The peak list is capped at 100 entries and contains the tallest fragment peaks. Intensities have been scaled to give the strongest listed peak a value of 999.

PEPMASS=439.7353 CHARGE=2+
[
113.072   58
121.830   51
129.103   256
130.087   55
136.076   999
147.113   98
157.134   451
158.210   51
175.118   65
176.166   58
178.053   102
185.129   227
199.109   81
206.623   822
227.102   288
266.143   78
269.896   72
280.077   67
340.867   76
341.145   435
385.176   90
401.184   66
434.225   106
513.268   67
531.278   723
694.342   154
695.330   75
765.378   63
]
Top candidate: LAYPSAEK, confident
PTMs: none | Theoretical neutral mass: 877.4545 Da | Intensity explained: 59% | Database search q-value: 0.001 | Taxon: Pyrococcus furiosus
What each peak is:
129.103 y1-H2O
130.087 y1-NH3
136.076 imm. Y
147.113 y1
157.134 a2
185.129 b2
266.143 y5²⁺
385.176 int(PSAE)
434.225 y4
513.268 y5-H2O
531.278 y5
694.342 y6
765.378 y7

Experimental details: Species: Pyrococcus furiosus. Experimental condition: material: His-tag affinity eluate from cell lysate; genotype: His-tagged rpoD (RNA polymerase subunit D); treatment: pulldown bait: His-tagged RNA polymerase; time: 12 hours growth; medium: half-strength SME with yeast extract, peptone, pyruvate; setting: 95 °C, anaerobic. The peptides come from proteins digested with trypsin. The experiment used Q Exactive HF as its mass spectrometer.